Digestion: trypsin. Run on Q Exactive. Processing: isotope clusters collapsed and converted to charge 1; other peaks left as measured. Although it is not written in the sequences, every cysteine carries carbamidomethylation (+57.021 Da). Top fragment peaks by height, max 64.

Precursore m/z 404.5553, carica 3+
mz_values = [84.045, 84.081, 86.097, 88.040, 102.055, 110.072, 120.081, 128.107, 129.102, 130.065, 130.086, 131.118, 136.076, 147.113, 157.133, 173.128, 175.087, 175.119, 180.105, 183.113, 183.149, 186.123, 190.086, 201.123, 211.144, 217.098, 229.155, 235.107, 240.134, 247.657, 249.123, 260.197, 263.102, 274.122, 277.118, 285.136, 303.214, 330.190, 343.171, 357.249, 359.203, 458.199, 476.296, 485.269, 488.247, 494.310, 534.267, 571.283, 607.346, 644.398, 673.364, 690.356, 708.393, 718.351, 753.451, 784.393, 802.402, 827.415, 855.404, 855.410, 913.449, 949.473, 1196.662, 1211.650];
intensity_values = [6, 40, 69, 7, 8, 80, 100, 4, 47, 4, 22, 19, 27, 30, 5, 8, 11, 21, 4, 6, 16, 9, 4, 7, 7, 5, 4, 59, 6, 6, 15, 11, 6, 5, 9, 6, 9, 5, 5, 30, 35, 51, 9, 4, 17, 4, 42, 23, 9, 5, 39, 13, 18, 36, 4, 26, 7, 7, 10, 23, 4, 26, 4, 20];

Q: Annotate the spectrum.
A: 84.045: imm. E-18, 84.081: imm. K-17, 86.097: imm. L/I, 88.040: imm. D, 102.055: imm. E, 110.072: imm. H, 120.081: imm. F, 129.102: y1-18, 130.086: y1-17, 147.113: y1, 183.149: int(PL-28), 211.144: int(PL), 247.657: y4(2+), 260.197: y2, 285.136: int(FH), 343.171: b3, 357.249: y3, 458.199: b4, 476.296: y4-18, 494.310: y4, 571.283: b5, 690.356: a6, 718.351: b6, 827.415: a7, 855.410: b7, 1211.650: p

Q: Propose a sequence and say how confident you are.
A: RGEDLFHPLK
Confidence: 0.99

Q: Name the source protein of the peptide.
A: Uncharacterized protein (NEMVEDRAFT_v1g118966, A7SHV1), residues 108 to 117.

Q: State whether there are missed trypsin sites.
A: n = 1; after R1.